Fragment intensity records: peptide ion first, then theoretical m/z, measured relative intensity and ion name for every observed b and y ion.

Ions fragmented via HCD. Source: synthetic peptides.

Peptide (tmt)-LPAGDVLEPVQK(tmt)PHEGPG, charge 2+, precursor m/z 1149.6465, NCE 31
1) 343.254,100 (b1)
2) 440.307,3 (b2)
3) 511.344,7 (b3)
4) 593.268,44 (y6)
5) 683.393,47 (b5)
6) 782.461,16 (b6)
7) 853.516,27 (b12 2+)
8) 895.545,15 (b7)
9) 950.526,12 (y7)
10) 970.572,23 (b14 2+)
11) 978.523,43 (y17 2+)
12) 1024.588,46 (b8)
13) 1035.093,52 (b15 2+)
14) 1063.604,27 (b16 2+)
15) 1078.584,10 (y8)
16) 1112.130,5 (b17 2+)
17) 1220.709,10 (b10)
18) 1274.705,52 (y10)
19) 1403.748,6 (y11)
20) 1516.832,6 (y12)
21) 1615.901,9 (y13)
22) 1706.025,8 (b12)
23) 1956.039,6 (y17)

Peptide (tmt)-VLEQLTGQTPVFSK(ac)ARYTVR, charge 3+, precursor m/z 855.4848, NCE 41
1) 175.119,89 (y1)
2) 274.187,9 (y2)
3) 329.239,86 (b1)
4) 375.235,10 (y3)
5) 442.323,50 (b2)
6) 468.275,3 (y7 2+)
7) 538.298,17 (y4)
8) 571.365,70 (b3)
9) 585.325,4 (y9 2+)
10) 683.385,17 (y11 2+)
11) 694.399,3 (y5)
12) 699.424,100 (b4)
13) 733.909,4 (y12 2+)
14) 812.508,38 (b5)
15) 826.449,6 (y14 2+)
16) 876.973,5 (y15 2+)
17) 913.556,18 (b6)
18) 933.515,3 (y16 2+)
19) 970.577,10 (b7)
20) 1098.636,9 (b8)
21) 1118.608,4 (y19 2+)
22) 1169.643,4 (y9)
23) 1365.764,5 (y11)

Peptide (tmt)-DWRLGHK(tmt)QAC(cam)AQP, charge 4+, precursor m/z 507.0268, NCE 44
1) 116.071,100 (y1)
2) 332.186,6 (b6 3+)
3) 344.192,12 (b3 2+)
4) 345.197,88 (b1)
5) 429.245,11 (b5 2+)
6) 446.910,1 (y10 3+)
7) 451.271,34 (b7 3+)
8) 493.958,24 (b8 3+)
9) 497.775,7 (b6 2+)
10) 517.637,14 (b9 3+)
11) 531.276,3 (b2)
12) 570.980,11 (b10 3+)
13) 594.659,2 (b11 3+)
14) 637.346,2 (b12 3+)
15) 687.378,1 (b3)
16) 740.433,2 (b8 2+)
17) 775.951,1 (b9 2+)
18) 994.542,1 (b6)

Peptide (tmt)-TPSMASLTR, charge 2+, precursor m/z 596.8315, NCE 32
1) 175.119,34 (y1)
2) 276.167,3 (y2)
3) 331.218,58 (b1)
4) 431.726,2 (y8 2+)
5) 476.283,2 (y4)
6) 515.303,3 (b3)
7) 547.320,4 (y5)
8) 646.343,9 (b4)
9) 678.360,3 (y6)
10) 717.380,9 (b5)
11) 765.392,5 (y7)
12) 804.412,21 (b6)
13) 862.445,100 (y8)
14) 917.496,15 (b7)
15) 1018.544,14 (b8)

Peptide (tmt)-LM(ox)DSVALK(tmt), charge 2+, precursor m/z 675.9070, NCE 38
1) 330.236,1 (y4 2+)
2) 343.254,81 (b1)
3) 376.276,100 (y1)
4) 489.360,48 (y2)
5) 490.290,8 (b2)
6) 560.397,68 (y3)
7) 605.317,28 (b3)
8) 659.465,24 (y4)
9) 692.349,10 (b4)
10) 746.497,77 (y5)
11) 791.417,11 (b5)
12) 861.524,22 (y6)
13) 862.454,11 (b6)
14) 975.538,9 (b7)
15) 1008.560,4 (y7)

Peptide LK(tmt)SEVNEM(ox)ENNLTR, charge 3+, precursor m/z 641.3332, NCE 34
1) 175.119,40 (y1)
2) 236.178,4 (b2 2+)
3) 276.167,38 (y2)
4) 279.694,4 (b3 2+)
5) 344.216,11 (b4 2+)
6) 389.251,20 (y3)
7) 393.750,7 (b5 2+)
8) 447.211,7 (y7 2+)
9) 450.771,4 (b6 2+)
10) 471.349,71 (b2)
11) 503.294,22 (y4)
12) 511.732,4 (y8 2+)
13) 515.293,13 (b7 2+)
14) 558.381,27 (b3)
15) 568.754,4 (y9 2+)
16) 588.810,4 (b8 2+)
17) 617.337,44 (y5)
18) 687.424,100 (b4)
19) 746.379,58 (y6)
20) 786.492,36 (b5)
21) 893.415,29 (y7)
22) 900.535,16 (b6)
23) 1022.457,13 (y8)
24) 1029.578,2 (b7)
25) 1136.500,18 (y9)

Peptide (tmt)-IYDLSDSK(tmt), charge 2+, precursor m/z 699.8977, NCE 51
1) 343.254,98 (b1)
2) 376.276,29 (y1)
3) 463.308,60 (y2)
4) 506.318,24 (b2)
5) 578.335,7 (y3)
6) 621.345,100 (b3)
7) 665.367,8 (y4)
8) 734.429,4 (b4)
9) 778.451,4 (y5)
10) 821.461,1 (b5)
11) 936.488,2 (b6)